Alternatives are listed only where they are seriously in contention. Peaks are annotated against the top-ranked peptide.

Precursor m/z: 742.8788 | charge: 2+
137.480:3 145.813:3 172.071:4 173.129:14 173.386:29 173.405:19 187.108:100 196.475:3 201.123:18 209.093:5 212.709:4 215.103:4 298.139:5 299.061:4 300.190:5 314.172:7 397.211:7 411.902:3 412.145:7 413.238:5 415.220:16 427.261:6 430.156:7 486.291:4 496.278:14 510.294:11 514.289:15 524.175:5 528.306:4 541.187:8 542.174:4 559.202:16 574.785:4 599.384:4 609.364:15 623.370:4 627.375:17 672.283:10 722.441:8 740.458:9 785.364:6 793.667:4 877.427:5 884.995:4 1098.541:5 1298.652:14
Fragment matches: 187.108 y2 +PA | 201.123 b2 +TV | 300.190 b3 +V | 415.220 b4 +D | 514.289 b5 +V | 627.375 b6 +L | 740.458 b7 +I | 1298.652 b12 | 298.139 y3-H2O | 397.211 b4-H2O | 496.278 b5-H2O | 609.364 b6-H2O | 722.441 b7-H2O | 173.129 a2 | 486.291 a5 | 172.071 internal GN | 215.103 internal VD | 314.172 internal VVD | 413.238 internal VVDV | 430.156 internal EEGN
Ranked matches:
#1 TVVDVLIEEGNEPA (very high)
PTMs: none
Formula: C64H105N15O25
Error: +1.6 ppm
Intensity explained: 62%
Bond coverage: 7 of 13
Order taken from the database: T1-V2, E8-E12, P13-A14

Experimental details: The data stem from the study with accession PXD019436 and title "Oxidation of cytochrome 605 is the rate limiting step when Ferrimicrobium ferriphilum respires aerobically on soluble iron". The sample analysed here came from Ferrimicrobium acidiphilum DSM 19497. Recorded for this sample: run type: fraction series; strain: DSM 19497; material: cells; fraction: basic reverse phase fraction 04. Proteolysis: trypsin. Acquired on Orbitrap Fusion with HCD.